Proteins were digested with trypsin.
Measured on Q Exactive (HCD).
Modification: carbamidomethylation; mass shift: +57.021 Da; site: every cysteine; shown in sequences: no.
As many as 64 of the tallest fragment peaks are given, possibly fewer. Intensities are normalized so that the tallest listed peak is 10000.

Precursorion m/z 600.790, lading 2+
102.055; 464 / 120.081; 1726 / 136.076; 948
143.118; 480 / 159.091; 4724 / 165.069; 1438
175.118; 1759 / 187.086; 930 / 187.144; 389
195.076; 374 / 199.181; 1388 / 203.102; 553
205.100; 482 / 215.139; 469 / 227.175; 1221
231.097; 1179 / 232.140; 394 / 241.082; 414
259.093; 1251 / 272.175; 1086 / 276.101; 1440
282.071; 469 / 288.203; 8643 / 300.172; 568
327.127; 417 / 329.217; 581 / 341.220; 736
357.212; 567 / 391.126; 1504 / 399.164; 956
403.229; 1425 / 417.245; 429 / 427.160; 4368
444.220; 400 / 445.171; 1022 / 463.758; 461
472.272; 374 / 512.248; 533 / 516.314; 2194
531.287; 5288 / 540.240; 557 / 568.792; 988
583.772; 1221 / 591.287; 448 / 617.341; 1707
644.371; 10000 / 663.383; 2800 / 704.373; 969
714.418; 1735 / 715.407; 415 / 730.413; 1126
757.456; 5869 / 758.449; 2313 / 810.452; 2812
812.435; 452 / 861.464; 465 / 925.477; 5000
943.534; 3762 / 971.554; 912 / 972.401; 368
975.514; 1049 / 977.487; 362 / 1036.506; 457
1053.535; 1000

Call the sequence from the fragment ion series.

The precursor sits at m/z 600.790 with charge 2+, so the neutral mass is 1199.565 Da.

y ladder, read from the C-terminal end, beginning with water plus a proton (19.018):
y1 175.118: +156.100 = R
y2 288.203: +113.085 = L/I
y3 403.229: +115.026 = D
y4 516.314: +113.085 = L/I
y5 663.383: +147.069 = F
y6 810.452: +147.069 = F
y7 925.477: +115.025 = D
y8 1053.535: +128.058 = Q
MH+ exceeds the last y ion by 147.04, corresponding to M(+15.99)

b fragments, read from the N-terminus, starting with one proton (1.007):
b2 276.101: +275.094 = possibly M(+15.99) + Q
b3 391.126: +115.025 = D

Peptide: M[+15.9949]QDFFIDLR | calculated mass: 1199.564 Da. The ladders do not distinguish L from I.

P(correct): 99%
Assignments: y2 = 288.203, y7 = 925.477, y6 = 810.452, y5 = 663.383, y4 = 516.314, y1 = 175.118, immonium F = 120.081, b3 = 391.126, b2 = 276.101, y3 = 403.229, y8 = 1053.535, prec-CH4SO 2+ = 568.792, y8-NH3 = 1036.506, b3-CH4SO = 327.127